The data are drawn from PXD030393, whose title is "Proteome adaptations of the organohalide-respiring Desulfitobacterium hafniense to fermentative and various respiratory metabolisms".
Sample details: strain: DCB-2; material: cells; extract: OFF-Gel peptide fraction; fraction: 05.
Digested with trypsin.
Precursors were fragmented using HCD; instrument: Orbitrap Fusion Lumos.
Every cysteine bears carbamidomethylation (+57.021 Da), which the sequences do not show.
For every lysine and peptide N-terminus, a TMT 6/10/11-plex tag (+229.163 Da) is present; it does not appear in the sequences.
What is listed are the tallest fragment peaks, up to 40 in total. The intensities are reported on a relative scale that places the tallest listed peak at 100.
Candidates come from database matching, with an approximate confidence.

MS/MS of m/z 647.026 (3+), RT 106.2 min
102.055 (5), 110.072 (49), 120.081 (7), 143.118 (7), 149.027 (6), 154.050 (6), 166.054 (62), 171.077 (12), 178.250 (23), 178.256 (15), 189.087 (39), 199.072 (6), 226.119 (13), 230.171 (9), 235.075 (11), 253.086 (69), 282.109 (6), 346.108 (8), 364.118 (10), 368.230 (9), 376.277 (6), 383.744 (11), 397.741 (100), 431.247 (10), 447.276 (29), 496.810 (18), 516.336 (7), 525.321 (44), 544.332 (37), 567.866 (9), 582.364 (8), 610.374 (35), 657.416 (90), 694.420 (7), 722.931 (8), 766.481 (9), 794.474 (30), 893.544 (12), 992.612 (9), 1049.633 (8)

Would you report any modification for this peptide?
Affirmative: oxidation on M17.

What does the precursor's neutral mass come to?
First m/z − 1.00728, then × 3: 1938.056 Da.

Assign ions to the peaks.
* 166.05 = y1 +M(ox)
* 253.09 = y2 +S
* 431.25 = b2 +SN
* 544.33 = b3 +I
* 657.42 = b4 +L
* 794.47 = b5 +H
* 397.74 = b5++
* 893.54 = b6 +V
* 447.28 = b6++
* 992.61 = b7 +V
* 496.81 = b7++
* 1049.63 = b8 +G
* 525.32 = b8++
* 610.37 = b10++ +LG
* 694.42 = b12++ +PA
* 722.93 = b13++ +G
* 189.09 = y2-CH4SO
* 235.08 = y2-H2O
* 364.12 = y3-H2O
* 516.34 = a3
* 766.48 = a5
* 226.12 = int GPA
* 102.06 = Imm-E
* 110.07 = Imm-H
* 230.17 = intact tag

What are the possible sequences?
SNILHVVGLGPAGLESM(ox)
Conf.: confident, 99%

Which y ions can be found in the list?
y1 and y2.

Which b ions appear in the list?
b2, b3, b4, b5, b6, b7, b8, b10, b12 and b13.